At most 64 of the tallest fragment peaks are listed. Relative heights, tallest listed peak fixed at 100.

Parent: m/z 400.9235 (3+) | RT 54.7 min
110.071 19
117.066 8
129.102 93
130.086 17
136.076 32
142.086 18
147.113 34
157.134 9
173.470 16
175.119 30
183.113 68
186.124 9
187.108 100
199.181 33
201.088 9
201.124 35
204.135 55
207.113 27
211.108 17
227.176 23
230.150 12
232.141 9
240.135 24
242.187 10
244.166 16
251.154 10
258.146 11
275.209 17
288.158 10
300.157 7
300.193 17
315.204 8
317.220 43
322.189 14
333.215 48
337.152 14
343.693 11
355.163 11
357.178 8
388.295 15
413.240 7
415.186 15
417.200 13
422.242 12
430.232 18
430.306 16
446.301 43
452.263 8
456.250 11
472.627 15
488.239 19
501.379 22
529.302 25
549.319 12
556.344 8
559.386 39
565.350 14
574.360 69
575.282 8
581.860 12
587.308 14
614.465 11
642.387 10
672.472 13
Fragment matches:
y1-H2O+: 129.102
y1-NH3+: 130.086
y1+: 147.113
b2+: 230.150
y2-H2O+: 315.204
y2+: 333.215
b4+: 430.232
y3+: 446.301
b5+: 529.302
y4+: 559.386
b6+: 642.387
y5+: 672.472
Ranking: {"TKEAVLLLK[+58.0055]K": 0.75}
Neutral mass: 1199.749 Da

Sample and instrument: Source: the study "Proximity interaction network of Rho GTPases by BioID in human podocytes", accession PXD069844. The biological source of the sample is Homo sapiens. Sample details: material: immortalized podocytes, streptavidin pulldown; treatment: BioID bait Cdc42; genotype: wild type. Proteolytic enzyme: trypsin. Acquisition instrument: Orbitrap Fusion.